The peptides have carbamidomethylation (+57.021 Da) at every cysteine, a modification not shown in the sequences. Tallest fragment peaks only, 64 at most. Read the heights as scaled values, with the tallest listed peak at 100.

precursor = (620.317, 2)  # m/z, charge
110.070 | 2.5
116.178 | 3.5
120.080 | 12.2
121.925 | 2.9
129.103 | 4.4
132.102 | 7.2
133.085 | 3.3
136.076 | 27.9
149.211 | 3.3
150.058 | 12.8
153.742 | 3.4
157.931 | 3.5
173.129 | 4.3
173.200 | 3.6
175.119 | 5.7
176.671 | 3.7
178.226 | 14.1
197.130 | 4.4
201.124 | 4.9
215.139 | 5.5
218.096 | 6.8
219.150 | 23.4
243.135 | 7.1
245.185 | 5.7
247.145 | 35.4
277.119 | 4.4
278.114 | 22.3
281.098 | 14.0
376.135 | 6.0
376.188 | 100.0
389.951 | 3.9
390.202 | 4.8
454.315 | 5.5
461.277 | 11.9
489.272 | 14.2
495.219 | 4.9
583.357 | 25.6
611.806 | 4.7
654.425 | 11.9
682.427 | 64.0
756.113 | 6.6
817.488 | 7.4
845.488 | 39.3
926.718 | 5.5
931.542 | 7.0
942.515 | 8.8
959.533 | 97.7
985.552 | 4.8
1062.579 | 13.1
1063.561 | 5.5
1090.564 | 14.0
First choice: RALLEVYNMM, 99%
PTMs: none
Elemental formula: C54H90N14O15S2
Monoisotopic mass: 1238.6152 Da
Bonds covered: 6 of 9
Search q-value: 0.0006
Precursor neutral mass: 1238.619 Da
Stretches of unproven order: R1-L4
Labelled peaks: y1 (150.058), y2 (281.098), b4 (454.315), b5 (583.357), b6 (682.427), b7 (845.488), b8 (959.533), b9 (1090.564), b8-NH3 (942.515), a8 (931.542), a9 (1062.579), p-NH3 2+ (611.806), internal LE-CO (215.139), internal LE (243.135), internal YN (278.114), immonium Y (136.076)

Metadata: The digestion used trypsin. Setup: Orbitrap Fusion Lumos, HCD.